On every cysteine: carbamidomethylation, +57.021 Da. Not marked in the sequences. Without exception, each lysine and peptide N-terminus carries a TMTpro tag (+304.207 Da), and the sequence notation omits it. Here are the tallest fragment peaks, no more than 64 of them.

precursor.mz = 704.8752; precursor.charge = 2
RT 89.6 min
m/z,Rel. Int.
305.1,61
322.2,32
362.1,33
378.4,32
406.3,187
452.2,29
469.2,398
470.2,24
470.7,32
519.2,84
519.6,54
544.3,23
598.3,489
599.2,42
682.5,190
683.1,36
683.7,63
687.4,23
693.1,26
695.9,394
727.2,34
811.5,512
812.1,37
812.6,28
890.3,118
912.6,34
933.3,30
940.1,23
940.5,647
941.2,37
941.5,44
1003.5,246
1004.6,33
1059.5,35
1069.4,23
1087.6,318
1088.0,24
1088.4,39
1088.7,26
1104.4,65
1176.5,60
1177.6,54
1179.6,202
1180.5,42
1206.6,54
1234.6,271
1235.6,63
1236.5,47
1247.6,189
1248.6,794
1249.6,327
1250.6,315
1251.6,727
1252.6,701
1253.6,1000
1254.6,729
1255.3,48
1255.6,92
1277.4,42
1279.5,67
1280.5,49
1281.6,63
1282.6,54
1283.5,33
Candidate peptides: {"TLYEEFFR": "secure"}
Modifications: only the fixed ones; Theoretical neutral mass: 1407.7359 Da; Error: -0.0 ppm; Explained intensity: 40%; Bonds covered: 7 of 7; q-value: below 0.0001; Protein match: Acetyltransferase, GNAT family (KY5_2285, A0A291Q735); Position in protein: 96-103; Organism: Streptomyces formicae
Assignments: 322.2 [y2]; 469.2 [y3]; 598.3 [y4]; 727.2 [y5]; 890.3 [y6]; 1003.5 [y7]; 406.3 [b1]; 519.2 [b2]; 682.5 [b3]; 811.5 [b4]; 940.5 [b5]; 1087.6 [b6]; 1234.6 [b7]; 305.1 [y2-NH3]; 452.2 [y3-NH3]; 378.4 [a1]; 1206.6 [a7]; 695.9 [precursor-H2O^2]; 470.2 [y3 isotope]; 599.2 [y4 isotope]; 1004.6 [y7 isotope]; 1235.6 [b7 isotope]

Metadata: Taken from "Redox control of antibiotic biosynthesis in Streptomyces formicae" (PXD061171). The specimen is from Streptomyces formicae. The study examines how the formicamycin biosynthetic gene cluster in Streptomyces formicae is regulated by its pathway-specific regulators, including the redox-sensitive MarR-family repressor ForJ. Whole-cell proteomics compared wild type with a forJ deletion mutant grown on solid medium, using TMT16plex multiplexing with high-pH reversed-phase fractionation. Sample details: material: whole-cell biomass; medium: SFM agar; time: 5 days growth. The proteins had been digested by trypsin. Which instrument and fragmentation? Orbitrap Eclipse and CID. Low-resolution MS/MS; allow 0.5 m/z on fragment masses.